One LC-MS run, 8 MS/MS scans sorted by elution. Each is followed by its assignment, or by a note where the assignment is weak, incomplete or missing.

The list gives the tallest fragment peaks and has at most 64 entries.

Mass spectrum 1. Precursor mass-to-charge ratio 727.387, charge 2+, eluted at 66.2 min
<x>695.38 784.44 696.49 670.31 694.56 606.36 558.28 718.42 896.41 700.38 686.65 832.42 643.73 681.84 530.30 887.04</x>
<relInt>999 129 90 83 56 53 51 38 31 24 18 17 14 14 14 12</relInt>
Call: [TMT6plex]-GTGLPEPGPM[Oxidation]PR, probability 60%
Matched peaks: {"y6": 670.31, "y8": 896.41, "b4": 558.28, "b6": 784.44, "p-H2O 2+": 718.42}

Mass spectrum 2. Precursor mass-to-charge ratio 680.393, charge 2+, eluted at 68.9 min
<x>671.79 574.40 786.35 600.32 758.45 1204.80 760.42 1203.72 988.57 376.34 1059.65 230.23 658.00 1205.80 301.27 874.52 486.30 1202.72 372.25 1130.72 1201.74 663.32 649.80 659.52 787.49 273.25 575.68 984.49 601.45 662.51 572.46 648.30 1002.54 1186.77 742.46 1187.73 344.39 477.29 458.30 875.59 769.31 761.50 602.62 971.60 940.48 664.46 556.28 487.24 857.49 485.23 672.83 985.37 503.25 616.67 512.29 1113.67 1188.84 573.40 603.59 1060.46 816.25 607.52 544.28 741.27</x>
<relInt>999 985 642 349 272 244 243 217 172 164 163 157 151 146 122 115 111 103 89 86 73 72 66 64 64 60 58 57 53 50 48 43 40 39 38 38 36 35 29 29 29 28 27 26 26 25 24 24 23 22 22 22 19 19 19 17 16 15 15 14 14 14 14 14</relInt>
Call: [TMT6plex]-AANNWPTK[TMT6plex], probability 99%
Matched peaks: {"y1": 376.34, "y2": 477.29, "y3": 574.40, "y4": 760.42, "y5": 874.52, "y6": 988.57, "y7": 1059.65, "b1": 301.27, "b2": 372.25, "b3": 486.30, "b4": 600.32, "b5": 786.35, "b7": 984.49, "y4-H2O": 742.46, "y5-NH3": 857.49, "y6-NH3": 971.60, "b5-NH3": 769.31, "a1": 273.25, "a2": 344.39, "a3": 458.30, "a5": 758.45, "p-H2O 2+": 671.79, "b3 13C": 487.24, "b4 13C": 601.45, "y4 13C": 761.50, "b5 13C": 787.49, "y5 13C": 875.59, "b7 13C": 985.37, "y7 13C": 1060.46}

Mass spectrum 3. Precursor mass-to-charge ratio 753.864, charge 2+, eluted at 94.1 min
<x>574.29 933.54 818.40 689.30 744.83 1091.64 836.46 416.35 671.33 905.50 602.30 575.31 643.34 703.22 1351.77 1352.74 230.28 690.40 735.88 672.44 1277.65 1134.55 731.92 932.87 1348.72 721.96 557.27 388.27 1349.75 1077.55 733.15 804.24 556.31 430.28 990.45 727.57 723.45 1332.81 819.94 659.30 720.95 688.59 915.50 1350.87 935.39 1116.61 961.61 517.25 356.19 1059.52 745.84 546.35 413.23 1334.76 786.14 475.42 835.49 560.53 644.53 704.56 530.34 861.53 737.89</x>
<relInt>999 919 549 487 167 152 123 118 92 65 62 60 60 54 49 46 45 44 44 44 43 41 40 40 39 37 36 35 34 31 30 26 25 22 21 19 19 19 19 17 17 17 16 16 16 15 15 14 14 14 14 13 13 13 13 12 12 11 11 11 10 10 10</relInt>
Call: [TMT6plex]-WWTDN[Deamidated]GSGPTR, probability 99%
Matched peaks: {"y4": 430.28, "y6": 574.29, "y7": 689.30, "y8": 804.24, "y10": 1091.64, "b1": 416.35, "b2": 602.30, "b3": 703.22, "b4": 818.40, "b5": 933.54, "b6": 990.45, "b7": 1077.55, "b8": 1134.55, "y6-H2O": 556.31, "y6-NH3": 557.27, "y7-H2O": 671.33, "a1": 388.27, "p-H2O 2+": 744.83, "y6 13C": 575.31, "y7 13C": 690.40}

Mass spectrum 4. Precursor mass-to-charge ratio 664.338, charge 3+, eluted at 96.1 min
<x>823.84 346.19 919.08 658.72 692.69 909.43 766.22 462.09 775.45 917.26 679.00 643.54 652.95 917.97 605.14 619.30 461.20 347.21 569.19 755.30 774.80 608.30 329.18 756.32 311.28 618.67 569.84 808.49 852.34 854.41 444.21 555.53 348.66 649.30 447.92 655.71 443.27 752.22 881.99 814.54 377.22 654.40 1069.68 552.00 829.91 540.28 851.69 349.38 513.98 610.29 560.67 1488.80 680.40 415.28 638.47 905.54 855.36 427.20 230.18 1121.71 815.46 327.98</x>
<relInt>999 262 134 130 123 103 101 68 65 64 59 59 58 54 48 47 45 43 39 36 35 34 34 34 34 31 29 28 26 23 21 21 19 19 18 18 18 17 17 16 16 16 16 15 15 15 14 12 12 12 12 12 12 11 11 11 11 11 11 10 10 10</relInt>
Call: [TMT6plex]-FYRPESQVFFN[Deamidated]GNR, probability 98%
Matched peaks: {"y3": 346.19, "y4": 461.20, "y5": 608.30, "y6": 755.30, "y7": 854.41, "b7 2+": 569.19, "b8 2+": 619.30, "b9 2+": 692.69, "b10 2+": 766.22, "b11 2+": 823.84, "b13 2+": 909.43, "y3-NH3": 329.18, "y4-NH3": 444.21, "b4-H2O": 775.45, "p-H2O 3+": 658.72, "y7 13C": 855.36}

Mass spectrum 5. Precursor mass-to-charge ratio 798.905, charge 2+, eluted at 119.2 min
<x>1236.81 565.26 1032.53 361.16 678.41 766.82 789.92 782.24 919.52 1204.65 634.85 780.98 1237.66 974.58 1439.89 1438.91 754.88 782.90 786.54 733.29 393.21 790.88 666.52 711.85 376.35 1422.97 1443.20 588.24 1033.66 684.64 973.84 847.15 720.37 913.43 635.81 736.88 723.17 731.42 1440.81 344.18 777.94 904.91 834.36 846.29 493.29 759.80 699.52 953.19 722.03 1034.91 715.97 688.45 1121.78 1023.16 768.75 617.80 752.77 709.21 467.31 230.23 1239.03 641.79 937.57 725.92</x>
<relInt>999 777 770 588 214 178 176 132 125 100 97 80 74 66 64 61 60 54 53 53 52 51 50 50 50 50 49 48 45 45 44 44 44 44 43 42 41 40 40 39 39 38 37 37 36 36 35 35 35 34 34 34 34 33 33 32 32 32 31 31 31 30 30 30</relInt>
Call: [TMT6plex]-YGDLPAQFDWR, probability 99%
Matched peaks: {"y2": 361.16, "y5 2+": 376.35, "y7": 919.52, "y8": 1032.53, "y10": 1204.65, "b1": 393.21, "b3": 565.26, "b4": 678.41, "b7": 974.58, "b9": 1236.81, "y2-NH3": 344.18, "y5-H2O": 733.29, "p-H2O 2+": 789.92, "y8 13C": 1033.66, "b9 13C": 1237.66}

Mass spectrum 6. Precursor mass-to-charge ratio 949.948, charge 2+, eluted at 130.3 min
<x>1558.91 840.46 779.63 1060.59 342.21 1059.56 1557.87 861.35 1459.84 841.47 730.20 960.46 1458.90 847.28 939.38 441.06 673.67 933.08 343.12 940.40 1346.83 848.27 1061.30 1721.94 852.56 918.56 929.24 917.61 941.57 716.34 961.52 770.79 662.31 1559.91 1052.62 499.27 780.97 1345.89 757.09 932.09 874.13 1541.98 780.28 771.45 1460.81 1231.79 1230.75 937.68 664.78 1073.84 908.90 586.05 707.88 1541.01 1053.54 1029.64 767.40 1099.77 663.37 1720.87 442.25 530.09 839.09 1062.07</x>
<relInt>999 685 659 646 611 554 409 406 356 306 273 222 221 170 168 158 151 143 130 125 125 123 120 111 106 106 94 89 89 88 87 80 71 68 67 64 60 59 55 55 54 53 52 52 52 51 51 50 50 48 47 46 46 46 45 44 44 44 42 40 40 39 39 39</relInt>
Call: [TMT6plex]-EADGNMLVGNDIVYC[Carbamidomethyl], probability 99%
Matched peaks: {"y2": 342.21, "y3": 441.06, "y7": 840.46, "y8": 939.38, "y9": 1052.62, "b5": 716.34, "b6": 847.28, "b7": 960.46, "b8": 1059.56, "b10": 1230.75, "b11": 1345.89, "b12": 1458.90, "b13": 1557.87, "b14": 1720.87, "y3 13C": 442.25, "y7 13C": 841.47, "y8 13C": 940.40, "b7 13C": 961.52, "y9 13C": 1053.54}

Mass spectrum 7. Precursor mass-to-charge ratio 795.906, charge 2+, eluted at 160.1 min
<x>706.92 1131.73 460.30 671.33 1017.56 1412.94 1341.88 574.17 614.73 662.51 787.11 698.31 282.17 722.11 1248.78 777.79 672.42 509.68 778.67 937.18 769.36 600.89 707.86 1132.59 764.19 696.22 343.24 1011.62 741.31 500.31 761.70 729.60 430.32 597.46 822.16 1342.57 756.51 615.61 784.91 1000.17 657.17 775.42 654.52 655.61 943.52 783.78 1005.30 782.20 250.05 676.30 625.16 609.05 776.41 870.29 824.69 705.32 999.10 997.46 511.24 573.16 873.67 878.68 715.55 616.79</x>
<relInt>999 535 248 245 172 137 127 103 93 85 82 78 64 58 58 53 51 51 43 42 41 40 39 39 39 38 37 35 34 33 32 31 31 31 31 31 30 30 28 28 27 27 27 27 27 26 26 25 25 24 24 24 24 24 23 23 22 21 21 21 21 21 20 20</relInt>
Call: [TMT6plex]-LPDVDTFNPLAC[Carbamidomethyl], probability 99%
Matched peaks: {"y2": 250.05, "y4": 460.30, "y5": 574.17, "b1": 343.24, "b4": 654.52, "b5": 769.36, "b7": 1017.56, "b8": 1131.73, "b10": 1341.88, "b11": 1412.94, "p-H2O 2+": 787.11, "b8 13C": 1132.59}

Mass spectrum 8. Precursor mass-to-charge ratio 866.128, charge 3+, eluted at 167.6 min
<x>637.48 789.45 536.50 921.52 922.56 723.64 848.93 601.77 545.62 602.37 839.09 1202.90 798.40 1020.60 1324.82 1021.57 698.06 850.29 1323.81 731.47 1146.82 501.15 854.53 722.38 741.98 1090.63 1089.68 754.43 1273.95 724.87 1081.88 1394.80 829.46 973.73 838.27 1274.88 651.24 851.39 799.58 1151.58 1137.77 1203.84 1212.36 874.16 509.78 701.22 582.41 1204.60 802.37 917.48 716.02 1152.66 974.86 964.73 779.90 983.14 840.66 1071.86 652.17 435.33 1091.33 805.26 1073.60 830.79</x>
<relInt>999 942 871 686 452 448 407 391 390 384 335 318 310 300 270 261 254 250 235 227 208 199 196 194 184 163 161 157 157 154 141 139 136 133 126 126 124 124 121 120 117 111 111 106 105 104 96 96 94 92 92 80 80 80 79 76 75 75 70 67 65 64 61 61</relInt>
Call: [TMT6plex]-LFLGAADTALAN[Deamidated]GMVAQADTFLR, probability 90%
Matched peaks: {"y3": 435.33, "y4": 536.50, "y5": 651.24, "y6": 722.38, "y7": 850.29, "y8": 921.52, "y9": 1020.60, "y10": 1151.58, "y12": 1323.81, "y13": 1394.80, "y13 2+": 698.06, "y14 2+": 754.43, "y16 2+": 840.66, "b5": 731.47, "b6": 802.37, "b7": 917.48, "b9": 1089.68, "b11": 1273.95, "b11 2+": 637.48, "b13 2+": 723.64, "b16 2+": 874.16, "b18 2+": 973.73, "b20 2+": 1081.88, "b14-H2O 2+": 779.90, "b15-H2O 2+": 829.46, "b18-H2O 2+": 964.73, "b10 or b22-H2O 2+": 1202.90, "y5 13C": 652.17, "y7 13C": 851.39, "y8 13C": 922.56, "y10 13C": 1152.66, "b11 13C": 1274.88}

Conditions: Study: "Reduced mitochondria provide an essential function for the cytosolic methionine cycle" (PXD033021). Biological source: Paratrimastix pyriformis. Conditions of this sample: material: cells; tmt channels: differential centrifugation subcellular fractions (LOPIT). The enzyme used for digestion was trypsin. Tandem mass spectra were obtained on Orbitrap Fusion by means of CID fragmentation. Expect fragment mass errors of up to 0.5 m/z.